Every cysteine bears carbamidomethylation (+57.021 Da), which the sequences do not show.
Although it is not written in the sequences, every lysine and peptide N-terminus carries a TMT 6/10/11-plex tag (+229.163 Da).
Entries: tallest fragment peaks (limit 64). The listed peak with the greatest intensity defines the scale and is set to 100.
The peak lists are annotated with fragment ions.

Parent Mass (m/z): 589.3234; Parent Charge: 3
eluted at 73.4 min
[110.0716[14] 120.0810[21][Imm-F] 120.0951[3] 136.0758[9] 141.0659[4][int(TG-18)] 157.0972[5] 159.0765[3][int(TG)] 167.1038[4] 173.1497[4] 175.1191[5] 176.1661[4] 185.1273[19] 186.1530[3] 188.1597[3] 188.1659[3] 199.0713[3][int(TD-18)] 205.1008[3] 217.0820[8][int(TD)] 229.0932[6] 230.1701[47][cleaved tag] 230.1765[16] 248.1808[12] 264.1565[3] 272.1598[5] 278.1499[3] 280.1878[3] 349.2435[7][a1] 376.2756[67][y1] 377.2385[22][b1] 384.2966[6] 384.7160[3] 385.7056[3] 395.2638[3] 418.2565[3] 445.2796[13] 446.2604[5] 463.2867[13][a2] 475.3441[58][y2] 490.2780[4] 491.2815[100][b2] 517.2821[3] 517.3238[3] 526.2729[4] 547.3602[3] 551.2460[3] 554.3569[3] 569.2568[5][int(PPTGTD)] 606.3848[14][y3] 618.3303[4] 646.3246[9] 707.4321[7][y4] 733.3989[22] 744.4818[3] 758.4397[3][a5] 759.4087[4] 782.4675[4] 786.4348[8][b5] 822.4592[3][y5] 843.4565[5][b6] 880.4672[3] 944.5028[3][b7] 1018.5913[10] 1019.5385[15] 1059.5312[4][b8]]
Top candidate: FNPPTGTDTMVK
Posterior probability: 99%
PTMs: only the fixed ones; Intensity explained: 61%; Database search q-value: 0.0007; Source protein: Nuclear pore complex protein Nup98-Nup96 (NUP98, P52948)

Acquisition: organism=Homo sapiens. Conditions of this sample: run type: fraction series; material: cells; fraction: 5. The sample was digested using trypsin. MS/MS on Q Exactive HF, fragmentation by HCD.